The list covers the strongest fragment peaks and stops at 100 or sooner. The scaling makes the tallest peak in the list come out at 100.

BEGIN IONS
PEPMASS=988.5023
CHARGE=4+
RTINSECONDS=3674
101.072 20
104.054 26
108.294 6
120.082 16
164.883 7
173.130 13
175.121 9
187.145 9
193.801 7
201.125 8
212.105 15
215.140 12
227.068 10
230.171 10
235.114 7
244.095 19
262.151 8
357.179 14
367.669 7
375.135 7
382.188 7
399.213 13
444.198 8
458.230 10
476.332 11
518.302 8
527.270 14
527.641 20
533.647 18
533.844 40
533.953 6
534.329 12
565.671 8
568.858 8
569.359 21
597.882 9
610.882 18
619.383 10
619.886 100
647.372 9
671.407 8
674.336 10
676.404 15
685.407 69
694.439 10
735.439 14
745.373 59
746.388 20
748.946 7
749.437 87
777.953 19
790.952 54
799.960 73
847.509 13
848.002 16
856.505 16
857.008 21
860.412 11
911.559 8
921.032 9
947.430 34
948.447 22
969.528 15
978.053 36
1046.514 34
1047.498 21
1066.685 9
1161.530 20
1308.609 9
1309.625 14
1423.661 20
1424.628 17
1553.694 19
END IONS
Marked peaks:
- 175.12: y1
- 262.15: y2
- 399.21: y3
- 527.27: y4
- 674.34: y5
- 745.37: y6
- 860.41: y7
- 947.43: y8
- 1046.51: y9
- 1161.53: y10
- 1308.61: y11
- 476.33: b3(2+)
- 1066.69: b4
- 533.84: b4(2+)
- 569.36: b5(2+)
- 619.89: b6(2+)
- 685.41: b7(2+)
- 749.44: b8(2+)
- 799.96: b9(2+)
- 856.51: b10(2+)
- 978.05: b12(2+)
- 382.19: y3-NH3
- 610.88: b6-H2O(2+)
- 676.40: b7-H2O(2+)
- 790.95: b9-H2O(2+)
- 847.51: b10-H2O(2+)
- 848.00: b10-NH3(2+)
- 969.53: b12-NH3(2+)
- 173.13: internal TV-CO
- 187.15: internal TL-CO
- 201.13: internal TV
- 215.14: internal TL
- 244.10: internal QD
- 357.18: internal LQD
- 375.14: internal QDM
- 458.23: internal TLQD
- 101.07: Imm-Q
- 104.05: Imm-M
- 120.08: Imm-F
- 857.01: b10(2+) M+1
ID: (+304.21)-K(+304.21)TLDATMQTLQDMLTVEDFDVSDAFQHSR - 0.99
Formula: C158[13C]14H274N40[15N]4O57S2; Calculated monoisotopic mass: 3949.9687 Da; Precursor error: +2.9 ppm; Share of listed intensity explained: 72%; Bonds covered: 20 of 28; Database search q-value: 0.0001; Organism: Mus musculus

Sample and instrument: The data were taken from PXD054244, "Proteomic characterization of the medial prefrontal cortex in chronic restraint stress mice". Biological source: Mus musculus. Experimental condition: material: medial prefrontal cortex. Digestion protease: trypsin. Mass spectrometer used: Orbitrap Fusion Lumos.